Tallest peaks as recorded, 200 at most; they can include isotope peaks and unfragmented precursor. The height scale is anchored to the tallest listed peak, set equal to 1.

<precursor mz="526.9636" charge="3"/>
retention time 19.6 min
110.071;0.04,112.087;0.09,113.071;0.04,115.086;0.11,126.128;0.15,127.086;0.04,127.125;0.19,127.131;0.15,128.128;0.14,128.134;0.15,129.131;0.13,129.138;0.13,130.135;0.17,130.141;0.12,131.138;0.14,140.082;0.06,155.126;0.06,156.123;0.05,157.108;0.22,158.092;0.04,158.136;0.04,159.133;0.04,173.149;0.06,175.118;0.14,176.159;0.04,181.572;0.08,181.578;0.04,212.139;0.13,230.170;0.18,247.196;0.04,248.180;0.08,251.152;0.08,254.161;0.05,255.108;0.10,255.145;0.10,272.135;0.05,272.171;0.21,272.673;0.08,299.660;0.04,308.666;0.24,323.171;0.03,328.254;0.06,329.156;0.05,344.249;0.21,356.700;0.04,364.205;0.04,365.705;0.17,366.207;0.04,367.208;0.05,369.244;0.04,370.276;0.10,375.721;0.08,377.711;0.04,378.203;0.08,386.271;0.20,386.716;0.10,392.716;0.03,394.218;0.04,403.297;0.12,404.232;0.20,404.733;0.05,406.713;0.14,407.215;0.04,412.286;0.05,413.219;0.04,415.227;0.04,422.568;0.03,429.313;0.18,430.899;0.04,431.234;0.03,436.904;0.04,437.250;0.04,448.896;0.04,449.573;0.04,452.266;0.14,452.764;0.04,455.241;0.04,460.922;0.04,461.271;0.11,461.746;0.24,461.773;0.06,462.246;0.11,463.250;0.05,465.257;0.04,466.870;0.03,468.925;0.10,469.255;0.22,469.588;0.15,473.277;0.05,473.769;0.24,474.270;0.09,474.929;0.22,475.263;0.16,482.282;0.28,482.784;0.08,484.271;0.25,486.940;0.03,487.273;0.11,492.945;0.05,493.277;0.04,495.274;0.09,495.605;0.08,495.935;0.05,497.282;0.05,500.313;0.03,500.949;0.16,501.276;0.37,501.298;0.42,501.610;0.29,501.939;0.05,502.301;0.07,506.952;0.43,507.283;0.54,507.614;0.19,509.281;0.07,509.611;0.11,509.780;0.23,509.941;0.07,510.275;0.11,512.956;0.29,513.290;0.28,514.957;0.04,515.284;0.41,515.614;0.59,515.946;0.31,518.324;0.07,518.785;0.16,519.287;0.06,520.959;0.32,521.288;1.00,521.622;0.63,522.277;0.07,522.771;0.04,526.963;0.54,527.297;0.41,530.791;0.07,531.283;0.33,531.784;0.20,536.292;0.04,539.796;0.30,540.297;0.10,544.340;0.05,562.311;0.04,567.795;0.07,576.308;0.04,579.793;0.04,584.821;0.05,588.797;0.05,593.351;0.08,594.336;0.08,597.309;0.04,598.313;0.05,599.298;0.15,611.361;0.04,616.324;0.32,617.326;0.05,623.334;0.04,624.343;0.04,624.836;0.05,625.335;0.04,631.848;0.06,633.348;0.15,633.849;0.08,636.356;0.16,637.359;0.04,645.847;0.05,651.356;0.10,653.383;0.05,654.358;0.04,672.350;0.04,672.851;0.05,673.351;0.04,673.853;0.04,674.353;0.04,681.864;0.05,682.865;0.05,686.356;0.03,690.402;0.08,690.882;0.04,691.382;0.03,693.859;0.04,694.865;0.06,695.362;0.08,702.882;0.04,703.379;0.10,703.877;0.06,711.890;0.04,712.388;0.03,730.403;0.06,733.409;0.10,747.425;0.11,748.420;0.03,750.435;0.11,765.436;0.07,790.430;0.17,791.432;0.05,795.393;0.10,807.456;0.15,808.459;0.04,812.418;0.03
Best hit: (tmt)-RDDRGPPQRPR, 0.99
Modifications: a TMT 6/10/11-plex tag on the N-terminus
Mass error: -0.8 ppm
Explained intensity: 48%
Bonds covered: 9 of 10
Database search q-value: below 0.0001
Species: Mus musculus
Neutral mass: 1577.869 Da
Peak identities:
precursor-NH3(3+)	521.288
precursor-NH3(3+) 13C	521.622
precursor(3+)	526.963
b2	501.298
precursor(3+) 13C	527.297
y9-NH3(2+)	531.283
b3	616.324
precursor-H2O(3+)	520.959
y9(2+)	539.796
y8(2+)	482.282
b2-NH3	484.271
y8-NH3(2+)	473.769
b3(2+)	308.666
y1-H2O	157.108
y2	272.171
b1	386.271
y7(2+)	404.232
y9-NH3(2+) 13C	531.784
tag reporter	127.125
intact tag	230.170
tag reporter	130.135
y7-NH3	790.430
y5-NH3	636.356
tag reporter	128.134
tag reporter	127.131
tag reporter	126.128
y7	807.456
b3-NH3	599.298
tag reporter	128.128
tag reporter	131.138
y1	175.118
b5-NH3(2+)	406.713
tag reporter	129.138
tag reporter	129.131
tag reporter	130.141
y6	750.435
y6-NH3	733.409
y9(2+) 13C	540.297
b4(2+)	386.716
y2-NH3	255.145
y8-NH3(2+) 13C	474.270
imm(R-NH3)	112.087
b2(2+)	251.152
b4-NH3(2+)	378.203
y8(2+) 13C	482.784
y6(2+)	375.721
y9-H2O(2+)	530.791
b8-NH3(2+)	567.795
b2 13C	502.301
y7(2+) 13C	404.733
internal-DR	272.135
y7-NH3 13C	791.432
y6-NH3(2+)	367.208
b3 13C	617.326
y5	653.383
b9-NH3(2+)	645.847
y10-NH3(2+)	588.797
internal-DRG	329.156
b3-H2O	598.313
y2-H2O	254.161
b10(2+)	702.882
y1-NH3	158.092
b5(2+)	415.227
b8(2+)	576.308
y7 13C	808.459
b3-H2O(2+)	299.660
b6-NH3(2+)	455.241
y5-NH3 13C	637.359
b9(2+)	654.358
b4-H2O(2+)	377.711
y10(2+)	597.309
b5-NH3(2+) 13C	407.215
internal-PPQ	323.171
b5-NH3	812.418

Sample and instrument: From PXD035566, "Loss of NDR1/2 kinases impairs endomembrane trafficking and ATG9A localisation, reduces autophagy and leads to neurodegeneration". Derived from Mus musculus. Sample conditions: strain: C57BL/6J background; material: hippocampus; time: postnatal day 20; extract: total proteome (phospho-enrichment flow-through), high-pH reversed-phase fraction; tmt mix: 5 control and 5 Ndr1/2 double knockout hippocampi; fraction: high-pH fraction 4. Digestion was done with trypsin. The instrument in this experiment was Orbitrap Eclipse; ions were fragmented by HCD.